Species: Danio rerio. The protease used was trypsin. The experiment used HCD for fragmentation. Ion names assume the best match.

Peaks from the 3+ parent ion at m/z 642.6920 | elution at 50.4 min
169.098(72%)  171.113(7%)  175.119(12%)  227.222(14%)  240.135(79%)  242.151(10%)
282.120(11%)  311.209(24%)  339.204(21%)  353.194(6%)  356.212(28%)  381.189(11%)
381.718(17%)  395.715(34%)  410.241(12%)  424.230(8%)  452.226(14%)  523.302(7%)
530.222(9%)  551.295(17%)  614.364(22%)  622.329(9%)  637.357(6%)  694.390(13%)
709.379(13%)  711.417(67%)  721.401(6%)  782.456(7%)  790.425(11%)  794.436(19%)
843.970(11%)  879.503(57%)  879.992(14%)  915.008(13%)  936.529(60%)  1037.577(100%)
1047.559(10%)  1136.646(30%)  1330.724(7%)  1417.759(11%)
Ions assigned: 175.119: y1 +R; 614.364: y5; 711.417: y6 +P; 356.212: y6^2; 782.456: y7 +A; 879.503: y8 +P; 936.529: y9 +G; 1037.577: y10 +T; 1136.646: y11 +V; 637.357: y12^2 +H; 1330.724: y13 +G; 1417.759: y14 +S; 709.379: y14^2; 794.436: y16^2 +AV; 843.970: y17^2 +V; 915.008: y19^2 +AA; 169.098: b2 +PA; 240.135: b3 +A; 339.204: b4 +V; 410.241: b5 +A; 790.425: b9; 395.715: b9^2; 1047.559: b12 +VTG; 694.390: y6-17; 311.209: a4; 171.113: int. AV; 242.151: int. QL; 282.120: int. SGH; 381.189: int. VSGH
Peptide candidates: {"PAAVAVSGHVTGPAPPTQLR": "99%"}
Formula: C85H140N26O25
Precursor error: +3.0 ppm
Explained intensity: 86%
Protein: Eukaryotic translation initiation factor 4 gamma 3 isoform X1 (eif4g3a, A0A8M3BDQ6)
Protein positions: 11-30
Species: Danio rerio
Order not shown by the fragments: P16-L19